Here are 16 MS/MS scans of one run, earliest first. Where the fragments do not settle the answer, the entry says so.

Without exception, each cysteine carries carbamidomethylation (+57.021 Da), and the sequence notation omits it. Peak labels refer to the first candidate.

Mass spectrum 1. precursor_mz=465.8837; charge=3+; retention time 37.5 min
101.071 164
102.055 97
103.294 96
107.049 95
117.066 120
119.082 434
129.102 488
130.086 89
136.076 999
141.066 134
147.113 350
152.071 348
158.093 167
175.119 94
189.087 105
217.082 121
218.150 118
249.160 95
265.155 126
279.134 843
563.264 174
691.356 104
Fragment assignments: nothing assigned
Sequence: unassigned

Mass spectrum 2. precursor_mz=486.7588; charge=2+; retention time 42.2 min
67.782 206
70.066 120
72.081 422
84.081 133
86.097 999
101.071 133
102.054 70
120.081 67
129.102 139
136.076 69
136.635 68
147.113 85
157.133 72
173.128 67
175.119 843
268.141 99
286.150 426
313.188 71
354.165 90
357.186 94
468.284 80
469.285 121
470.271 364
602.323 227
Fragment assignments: nothing assigned
Sequence: not identified

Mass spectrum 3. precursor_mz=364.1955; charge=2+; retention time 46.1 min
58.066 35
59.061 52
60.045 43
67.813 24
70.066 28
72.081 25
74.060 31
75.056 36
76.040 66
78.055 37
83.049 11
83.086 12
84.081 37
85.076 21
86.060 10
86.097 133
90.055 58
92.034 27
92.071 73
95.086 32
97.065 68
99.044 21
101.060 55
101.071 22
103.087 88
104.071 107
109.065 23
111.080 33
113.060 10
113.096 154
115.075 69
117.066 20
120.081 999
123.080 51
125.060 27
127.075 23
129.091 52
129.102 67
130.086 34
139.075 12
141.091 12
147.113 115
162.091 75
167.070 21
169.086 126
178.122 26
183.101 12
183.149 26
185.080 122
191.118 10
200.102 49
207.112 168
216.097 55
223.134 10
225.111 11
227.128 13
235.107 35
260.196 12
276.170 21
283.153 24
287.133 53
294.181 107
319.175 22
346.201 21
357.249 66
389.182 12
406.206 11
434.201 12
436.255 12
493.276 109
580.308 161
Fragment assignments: nothing assigned
Sequence: no peptide assigned

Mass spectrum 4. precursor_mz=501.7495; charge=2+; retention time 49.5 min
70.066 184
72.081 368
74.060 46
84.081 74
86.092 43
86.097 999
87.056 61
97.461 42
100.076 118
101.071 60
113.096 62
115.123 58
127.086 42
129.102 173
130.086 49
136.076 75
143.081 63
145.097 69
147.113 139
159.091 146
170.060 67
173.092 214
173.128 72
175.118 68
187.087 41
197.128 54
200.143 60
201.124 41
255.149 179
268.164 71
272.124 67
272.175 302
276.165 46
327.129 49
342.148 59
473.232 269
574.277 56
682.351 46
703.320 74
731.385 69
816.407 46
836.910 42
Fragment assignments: 86.097: imm. L/I, 272.175: a2, 473.232: y4, 70.066: imm. P, 129.102: y1-18, 159.091: imm. W, 147.113: y1, 84.081: imm. K-17, 703.320: y6, 87.056: imm. N, 574.277: y5, 327.129: internal-PND, 130.086: y1-17, 74.060: imm. T, 816.407: y7
Sequence: WIETPNDK
Probability correct: 90%
Explained intensity: 55%

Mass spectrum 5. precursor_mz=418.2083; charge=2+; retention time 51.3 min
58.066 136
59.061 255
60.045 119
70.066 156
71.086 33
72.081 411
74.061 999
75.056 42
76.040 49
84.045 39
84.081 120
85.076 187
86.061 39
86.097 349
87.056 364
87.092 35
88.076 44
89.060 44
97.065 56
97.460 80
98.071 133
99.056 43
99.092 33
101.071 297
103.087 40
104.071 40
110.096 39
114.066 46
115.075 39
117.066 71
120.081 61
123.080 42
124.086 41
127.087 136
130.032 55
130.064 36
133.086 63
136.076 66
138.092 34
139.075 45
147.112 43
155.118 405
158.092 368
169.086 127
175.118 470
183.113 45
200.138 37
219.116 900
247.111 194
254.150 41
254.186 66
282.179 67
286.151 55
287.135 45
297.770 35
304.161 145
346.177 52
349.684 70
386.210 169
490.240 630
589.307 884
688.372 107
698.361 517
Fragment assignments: nothing assigned
Sequence: no reliable match

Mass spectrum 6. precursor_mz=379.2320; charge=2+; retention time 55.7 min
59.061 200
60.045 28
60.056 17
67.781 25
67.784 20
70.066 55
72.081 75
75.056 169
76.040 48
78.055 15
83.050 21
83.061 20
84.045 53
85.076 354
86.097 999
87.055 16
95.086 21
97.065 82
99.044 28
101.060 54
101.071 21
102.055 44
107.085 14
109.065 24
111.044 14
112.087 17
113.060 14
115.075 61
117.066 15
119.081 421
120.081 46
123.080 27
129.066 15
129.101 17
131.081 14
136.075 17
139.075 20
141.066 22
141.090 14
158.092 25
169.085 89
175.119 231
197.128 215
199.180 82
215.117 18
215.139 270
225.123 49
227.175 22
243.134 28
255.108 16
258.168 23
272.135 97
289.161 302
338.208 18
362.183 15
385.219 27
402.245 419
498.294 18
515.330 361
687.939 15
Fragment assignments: nothing assigned
Sequence: not identified

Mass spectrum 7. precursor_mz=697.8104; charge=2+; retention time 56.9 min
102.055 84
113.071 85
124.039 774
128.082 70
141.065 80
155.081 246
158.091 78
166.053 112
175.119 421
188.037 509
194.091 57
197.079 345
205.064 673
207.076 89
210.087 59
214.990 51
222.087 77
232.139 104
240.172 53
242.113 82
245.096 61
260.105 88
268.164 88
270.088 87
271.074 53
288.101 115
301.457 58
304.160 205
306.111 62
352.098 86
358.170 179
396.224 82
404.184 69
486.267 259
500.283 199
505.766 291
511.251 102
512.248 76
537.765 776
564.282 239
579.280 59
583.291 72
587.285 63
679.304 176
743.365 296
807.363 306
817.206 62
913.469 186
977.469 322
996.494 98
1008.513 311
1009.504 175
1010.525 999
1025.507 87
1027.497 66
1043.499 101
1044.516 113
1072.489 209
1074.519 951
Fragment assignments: nothing assigned
Sequence: unknown

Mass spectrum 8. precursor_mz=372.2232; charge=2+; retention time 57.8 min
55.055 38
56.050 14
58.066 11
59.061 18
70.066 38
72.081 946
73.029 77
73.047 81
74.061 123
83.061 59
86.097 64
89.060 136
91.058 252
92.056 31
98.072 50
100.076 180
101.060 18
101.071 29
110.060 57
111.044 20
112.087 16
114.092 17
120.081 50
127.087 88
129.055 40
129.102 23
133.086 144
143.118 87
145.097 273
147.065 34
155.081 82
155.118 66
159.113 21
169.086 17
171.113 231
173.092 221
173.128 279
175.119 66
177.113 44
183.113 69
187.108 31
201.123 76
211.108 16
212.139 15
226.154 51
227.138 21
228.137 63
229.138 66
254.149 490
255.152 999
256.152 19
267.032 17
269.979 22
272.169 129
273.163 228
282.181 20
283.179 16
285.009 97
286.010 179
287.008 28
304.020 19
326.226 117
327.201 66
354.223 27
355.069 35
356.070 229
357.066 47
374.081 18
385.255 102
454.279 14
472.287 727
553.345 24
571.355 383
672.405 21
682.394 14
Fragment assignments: nothing assigned
Sequence: unassigned

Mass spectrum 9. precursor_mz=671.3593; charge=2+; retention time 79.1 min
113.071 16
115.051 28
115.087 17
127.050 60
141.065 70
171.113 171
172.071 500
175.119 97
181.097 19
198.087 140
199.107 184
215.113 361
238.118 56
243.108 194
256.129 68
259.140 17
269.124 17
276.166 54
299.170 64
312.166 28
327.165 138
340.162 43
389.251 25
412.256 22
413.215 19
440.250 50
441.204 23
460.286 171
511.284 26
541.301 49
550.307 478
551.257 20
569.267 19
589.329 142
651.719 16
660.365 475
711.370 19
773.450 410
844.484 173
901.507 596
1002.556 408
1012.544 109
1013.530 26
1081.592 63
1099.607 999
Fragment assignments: nothing assigned
Sequence: no reliable match

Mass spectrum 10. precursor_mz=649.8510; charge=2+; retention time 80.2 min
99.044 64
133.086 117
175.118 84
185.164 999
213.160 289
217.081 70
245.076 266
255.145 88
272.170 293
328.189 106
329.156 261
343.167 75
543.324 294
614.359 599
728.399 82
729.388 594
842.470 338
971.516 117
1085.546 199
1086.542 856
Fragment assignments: nothing assigned
Sequence: unassigned

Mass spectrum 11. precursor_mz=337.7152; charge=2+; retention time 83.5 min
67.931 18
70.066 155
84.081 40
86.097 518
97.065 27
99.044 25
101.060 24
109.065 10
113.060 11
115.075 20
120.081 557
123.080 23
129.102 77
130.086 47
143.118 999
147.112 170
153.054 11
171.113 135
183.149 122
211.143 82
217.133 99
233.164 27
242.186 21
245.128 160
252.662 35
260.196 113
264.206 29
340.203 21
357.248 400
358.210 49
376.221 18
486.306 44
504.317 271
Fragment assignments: nothing assigned
Sequence: no peptide assigned

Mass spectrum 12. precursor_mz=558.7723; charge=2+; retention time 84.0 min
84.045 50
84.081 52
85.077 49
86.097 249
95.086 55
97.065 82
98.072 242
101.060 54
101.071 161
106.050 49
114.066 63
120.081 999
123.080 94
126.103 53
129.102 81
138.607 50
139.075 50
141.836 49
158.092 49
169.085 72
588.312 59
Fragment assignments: nothing assigned
Sequence: unidentified

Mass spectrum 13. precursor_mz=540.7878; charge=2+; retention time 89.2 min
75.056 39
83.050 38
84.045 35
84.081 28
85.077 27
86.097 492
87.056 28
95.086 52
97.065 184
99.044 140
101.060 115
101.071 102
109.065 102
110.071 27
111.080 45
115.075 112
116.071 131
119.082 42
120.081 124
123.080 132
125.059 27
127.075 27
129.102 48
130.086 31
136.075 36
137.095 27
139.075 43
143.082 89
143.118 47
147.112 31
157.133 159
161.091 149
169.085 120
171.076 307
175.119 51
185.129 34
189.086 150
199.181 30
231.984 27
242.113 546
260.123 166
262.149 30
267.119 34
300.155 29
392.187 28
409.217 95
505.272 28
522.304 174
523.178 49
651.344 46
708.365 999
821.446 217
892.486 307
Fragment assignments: nothing assigned
Sequence: unassigned

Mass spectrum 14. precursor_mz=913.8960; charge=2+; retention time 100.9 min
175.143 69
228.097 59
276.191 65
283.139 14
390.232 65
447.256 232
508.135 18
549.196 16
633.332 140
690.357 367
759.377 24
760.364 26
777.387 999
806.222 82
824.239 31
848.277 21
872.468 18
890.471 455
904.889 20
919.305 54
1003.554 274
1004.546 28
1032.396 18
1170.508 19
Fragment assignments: nothing assigned
Sequence: unknown

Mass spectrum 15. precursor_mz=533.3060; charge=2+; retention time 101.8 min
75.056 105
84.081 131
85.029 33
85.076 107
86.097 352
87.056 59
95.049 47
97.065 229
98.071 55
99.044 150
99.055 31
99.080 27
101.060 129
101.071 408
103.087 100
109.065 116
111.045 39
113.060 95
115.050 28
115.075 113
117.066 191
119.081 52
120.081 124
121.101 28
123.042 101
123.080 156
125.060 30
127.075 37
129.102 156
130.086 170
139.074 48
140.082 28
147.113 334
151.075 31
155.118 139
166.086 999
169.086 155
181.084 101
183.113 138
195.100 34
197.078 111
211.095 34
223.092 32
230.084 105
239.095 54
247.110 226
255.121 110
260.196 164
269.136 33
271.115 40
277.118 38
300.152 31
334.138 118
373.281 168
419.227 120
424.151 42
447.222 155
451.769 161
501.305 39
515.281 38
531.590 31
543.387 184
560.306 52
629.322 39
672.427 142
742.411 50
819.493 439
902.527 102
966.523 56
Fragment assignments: nothing assigned
Sequence: no peptide assigned

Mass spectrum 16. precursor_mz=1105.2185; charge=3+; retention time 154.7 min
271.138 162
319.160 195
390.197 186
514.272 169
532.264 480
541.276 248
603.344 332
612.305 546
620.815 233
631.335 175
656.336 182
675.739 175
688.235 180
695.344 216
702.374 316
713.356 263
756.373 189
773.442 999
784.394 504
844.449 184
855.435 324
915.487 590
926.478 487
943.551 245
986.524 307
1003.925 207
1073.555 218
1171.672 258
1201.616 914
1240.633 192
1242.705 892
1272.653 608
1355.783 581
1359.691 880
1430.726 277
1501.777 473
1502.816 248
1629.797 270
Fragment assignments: nothing assigned
Sequence: unassigned
Some peaks fit a peptide that may have been co-isolated: AGAAQAAATAAASQVAEAATGAAASAQSAAAAAVAAAGDK (3+, m/z 1104.89): 271.138: b4, 319.160: y3, 390.197: y4, 541.276: b7, 702.374: y8, 713.356: b9, 784.394: b10, 844.449: y10, 855.435: b11, 915.487: y11, 986.524: y12, 1073.555: y13, 1201.616: y14, 1240.633: b15, 1272.653: y15, 1359.691: y16, 1430.726: y17

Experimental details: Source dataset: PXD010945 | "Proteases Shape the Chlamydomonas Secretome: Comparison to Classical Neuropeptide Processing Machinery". Source species: Chlamydomonas reinhardtii. Soluble mating secretome separated by SDS-PAGE, gel slices in-gel digested with trypsin; nanoUPLC C18 reversed-phase, 3-35% acetonitrile gradient, Orbitrap Fusion DDA; Mascot search. Experimental condition: material: soluble secretome of mating gametes; extract: SDS-PAGE gel slice, tryptic digest. The sample was digested using trypsin. The measurements were made on Orbitrap Fusion.